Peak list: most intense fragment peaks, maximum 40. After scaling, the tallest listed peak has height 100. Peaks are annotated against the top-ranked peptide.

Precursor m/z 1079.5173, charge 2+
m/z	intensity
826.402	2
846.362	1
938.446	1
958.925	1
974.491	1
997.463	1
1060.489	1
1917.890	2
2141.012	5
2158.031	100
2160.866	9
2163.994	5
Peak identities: 2158.031: p | 826.402: y7 | 997.463: y9
Rank 1: LQGLGGGSTTTSTGNSTTTFNR
Posterior probability: 60%
Measured neutral mass: 2157.020 Da

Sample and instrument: This one is from Akkermansia muciniphila ATCC BAA-835. Experimental condition: strain: ATCC BAA-835; treatment: monoculture; medium: BHI base medium; material: cell pellet; time: 24 h. Digestion was done with trypsin. Acquisition was done on timsTOF Pro.